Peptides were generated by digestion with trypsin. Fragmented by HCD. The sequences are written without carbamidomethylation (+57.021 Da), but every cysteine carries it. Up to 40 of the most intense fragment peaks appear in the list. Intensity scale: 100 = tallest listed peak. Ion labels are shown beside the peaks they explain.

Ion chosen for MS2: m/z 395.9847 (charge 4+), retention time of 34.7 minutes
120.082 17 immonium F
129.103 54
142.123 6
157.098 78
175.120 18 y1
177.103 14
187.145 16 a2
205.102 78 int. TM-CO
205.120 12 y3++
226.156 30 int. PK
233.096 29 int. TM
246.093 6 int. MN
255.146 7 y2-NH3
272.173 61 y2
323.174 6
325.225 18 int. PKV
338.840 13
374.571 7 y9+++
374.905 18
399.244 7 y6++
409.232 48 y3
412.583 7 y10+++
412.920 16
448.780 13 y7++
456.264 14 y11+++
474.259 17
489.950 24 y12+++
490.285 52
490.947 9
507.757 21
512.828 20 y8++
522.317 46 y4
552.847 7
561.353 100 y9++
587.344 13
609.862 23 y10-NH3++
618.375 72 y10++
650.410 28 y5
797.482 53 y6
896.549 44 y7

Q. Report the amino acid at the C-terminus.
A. Arginine (R)

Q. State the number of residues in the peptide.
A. The peptide is 13 residues long.

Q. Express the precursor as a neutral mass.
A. Neutral mass: 1579.910 Da; formula: (m/z − 1.00728) × 4.

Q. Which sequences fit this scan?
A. ITMNPKVFKLHPR
Conf.: 0.99

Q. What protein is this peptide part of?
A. Ectodysplasin-A (EDA, Q92838), residues 277 to 289.

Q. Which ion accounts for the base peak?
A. mz=561.353; ion=y9++; description=the last 9 residues (PKVFKLHPR), charge 2+